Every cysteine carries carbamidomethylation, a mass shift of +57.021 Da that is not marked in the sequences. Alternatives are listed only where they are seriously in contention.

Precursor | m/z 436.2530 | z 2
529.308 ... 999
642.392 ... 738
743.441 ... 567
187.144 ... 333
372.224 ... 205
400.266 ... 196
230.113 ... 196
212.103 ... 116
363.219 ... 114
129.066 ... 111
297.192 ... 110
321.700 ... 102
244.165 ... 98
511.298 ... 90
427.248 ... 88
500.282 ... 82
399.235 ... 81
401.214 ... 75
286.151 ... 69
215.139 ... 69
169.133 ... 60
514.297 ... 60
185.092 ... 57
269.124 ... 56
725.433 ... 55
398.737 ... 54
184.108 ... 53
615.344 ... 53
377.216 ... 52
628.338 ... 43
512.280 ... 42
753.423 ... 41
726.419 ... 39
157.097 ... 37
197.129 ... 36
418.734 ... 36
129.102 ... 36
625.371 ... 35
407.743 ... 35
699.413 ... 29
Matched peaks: 529.308 y_4, 642.392 y_5, 743.441 y_6, 187.144 int(TL-CO), 372.224 y_6++, 400.266 y_3, 230.113 b_3, 212.103 b_3-H2O, 363.219 y_6-H2O++, 129.066 b_2, 321.700 y_5++, 244.165 y_2, 511.298 y_4-H2O, 427.248 precursor-H2O++, 500.282 int(TLER), 399.235 int(LER), 286.151 int(ER), 215.139 int(TL), 725.433 y_6-H2O, 398.737 y_7-H2O++, 628.338 b_6, 512.280 y_4-NH3, 726.419 y_6-NH3, 197.129 int(TL-H2O), 129.102 y_1-H2O, 625.371 y_5-NH3, 407.743 y_7++
Sequence: GATLERPK
Est. probability: 99%
Other contenders: none
Modified residues: none; Matched intensity: 87%; From protein: Receptor tyrosine-protein kinase erbB-2 (ERBB2, P04626); Residues: 1164-1171; Organism: Homo sapiens; Peptide ends: one end was not made by the enzyme

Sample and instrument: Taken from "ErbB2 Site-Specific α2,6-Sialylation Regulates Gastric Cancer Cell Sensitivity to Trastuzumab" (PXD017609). The sample was taken from Homo sapiens. Experimental condition: material: ErbB2 immunoprecipitate, gel band. Proteins were proteolysed with trypsin. Fragmentation was carried out by HCD, with Orbitrap Fusion as the instrument.